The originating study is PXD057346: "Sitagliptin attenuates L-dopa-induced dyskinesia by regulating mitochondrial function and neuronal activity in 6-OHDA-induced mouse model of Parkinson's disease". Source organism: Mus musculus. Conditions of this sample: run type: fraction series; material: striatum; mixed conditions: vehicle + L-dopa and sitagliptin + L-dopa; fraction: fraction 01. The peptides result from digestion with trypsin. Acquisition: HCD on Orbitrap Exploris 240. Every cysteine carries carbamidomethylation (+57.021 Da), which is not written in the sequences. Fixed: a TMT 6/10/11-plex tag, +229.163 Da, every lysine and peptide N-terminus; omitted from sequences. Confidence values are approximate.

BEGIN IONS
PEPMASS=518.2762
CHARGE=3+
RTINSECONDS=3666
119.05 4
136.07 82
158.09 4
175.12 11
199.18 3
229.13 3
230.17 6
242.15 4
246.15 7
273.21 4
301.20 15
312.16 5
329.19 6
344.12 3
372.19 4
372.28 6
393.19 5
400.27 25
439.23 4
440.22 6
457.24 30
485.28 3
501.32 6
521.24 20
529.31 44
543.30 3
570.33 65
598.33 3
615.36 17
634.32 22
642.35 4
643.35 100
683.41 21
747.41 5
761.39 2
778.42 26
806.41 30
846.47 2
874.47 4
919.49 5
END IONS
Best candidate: AVENYLIQM(+15.99)AR
Confidence: 99%
Mods: oxidation on M9; Formula: C65[13C]4H114N17[15N]O20S; Monoisotopic mass: 1551.8282 Da; Mass error: -13.8 ppm; Matched intensity: 92%; Backbone bonds with an ion: 10 of 10; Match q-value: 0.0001; Protein's organism: Mus musculus; Measured neutral mass: 1551.807 Da; Residues whose order the peaks leave open: none
Marked peaks: 175.12 (y1), 246.15 (y2), 393.19 (y3), 521.24 (y4), 634.32 (y5), 747.41 (y6), 301.20 (b1), 400.27 (b2), 529.31 (b3), 643.35 (b4), 806.41 (b5), 919.49 (b6), 158.09 (y1-NH3), 229.13 (y2-NH3), 329.19 (y3-CH4SO), 457.24 (y4-CH4SO), 570.33 (y5-CH4SO), 683.41 (y6-CH4SO), 846.47 (y7-CH4SO), 273.21 (a1), 372.28 (a2), 501.32 (a3), 615.36 (a4), 778.42 (a5), 242.15 (int(IQ)), 136.07 (imm. Y), 230.17 (cleaved tag)